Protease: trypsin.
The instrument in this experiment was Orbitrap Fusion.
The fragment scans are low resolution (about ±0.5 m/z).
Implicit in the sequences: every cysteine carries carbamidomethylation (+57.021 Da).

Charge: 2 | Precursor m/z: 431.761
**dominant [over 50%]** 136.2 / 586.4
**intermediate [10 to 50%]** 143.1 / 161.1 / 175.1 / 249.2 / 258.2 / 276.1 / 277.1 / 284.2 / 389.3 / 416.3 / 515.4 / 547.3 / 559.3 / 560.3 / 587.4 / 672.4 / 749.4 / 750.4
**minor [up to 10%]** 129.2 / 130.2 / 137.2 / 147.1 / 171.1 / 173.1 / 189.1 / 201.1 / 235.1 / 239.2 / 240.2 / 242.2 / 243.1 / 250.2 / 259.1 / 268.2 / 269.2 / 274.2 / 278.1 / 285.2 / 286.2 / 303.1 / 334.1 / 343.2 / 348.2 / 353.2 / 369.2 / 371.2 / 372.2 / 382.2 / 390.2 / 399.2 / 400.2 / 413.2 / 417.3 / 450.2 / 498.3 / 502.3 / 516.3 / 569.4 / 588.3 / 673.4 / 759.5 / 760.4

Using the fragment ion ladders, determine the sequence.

The precursor appears at m/z 431.761 with charge 2+; its neutral mass is 861.507 Da.

y ions in order from the C-terminus, measured from water plus a proton (19.018):
y1 175.1: +156.1 = R
y2 303.1: +128.0 = K/Q
y3 416.3: +113.2 = L/I
y4 515.4: +99.1 = V
y5 586.4: +71.0 = A
y6 749.4: +163.0 = Y
Taking the last y ion from MH+ leaves 113.1 = L/I

b-ion series, N-terminus onward, starting at 1.007 (a proton):
b2 277.1: +276.1 = a gap consistent with E + F, or E + M(+15.99), or L/I + Y
b3 348.2: +71.1 = A

The match is LYAVLQR (calculated mass 861.507 Da). Telling L from I or K from Q takes more than these masses.

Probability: 99%
Peak annotations: 136.2 = immonium Y | 175.1 = y1 | 249.2 = a2 | 258.2 = y4++ | 277.1 = b2 | 286.2 = y2-NH3 | 303.1 = y2 | 348.2 = b3 | 399.2 = y3-NH3 | 416.3 = y3 | 417.3 = y3 13C | 498.3 = y4-NH3 | 515.4 = y4 | 516.3 = y4 13C | 569.4 = y5-NH3 | 586.4 = y5 | 587.4 = y5 13C | 749.4 = y6 | 750.4 = y6 13C